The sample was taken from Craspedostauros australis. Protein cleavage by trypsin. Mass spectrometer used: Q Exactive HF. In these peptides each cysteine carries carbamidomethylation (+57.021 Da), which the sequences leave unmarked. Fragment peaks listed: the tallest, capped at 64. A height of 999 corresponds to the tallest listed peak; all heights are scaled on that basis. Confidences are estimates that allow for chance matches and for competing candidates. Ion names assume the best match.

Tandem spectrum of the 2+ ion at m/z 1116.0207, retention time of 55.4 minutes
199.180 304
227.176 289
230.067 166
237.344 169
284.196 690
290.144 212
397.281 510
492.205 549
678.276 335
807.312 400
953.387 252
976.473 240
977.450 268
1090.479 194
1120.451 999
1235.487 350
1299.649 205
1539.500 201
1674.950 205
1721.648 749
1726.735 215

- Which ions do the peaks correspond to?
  {"290.144": "y2 +RD", "492.205": "y4 +SD", "678.276": "y5 +W", "807.312": "y6 +E", "1120.451": "y9 +PTD", "1235.487": "y10 +D", "1721.648": "y15", "227.176": "b2 +II", "284.196": "b3 +G", "397.281": "b4 +L", "199.180": "a2"}

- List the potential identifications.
  1. IIGLLGSNNNDPTDEWSDRD [99%]

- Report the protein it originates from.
  VWFD domain-containing protein (CAUS1442_LOCUS2812, A0A7R9WQ56), residues 916 to 935.

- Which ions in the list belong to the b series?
  b2, b3 and b4.

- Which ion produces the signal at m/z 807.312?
  The peak at m/z 807.312 belongs to y6, i.e. the last 6 residues (EWSDRD), charge 1+.

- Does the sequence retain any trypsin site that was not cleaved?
  1 (after R19).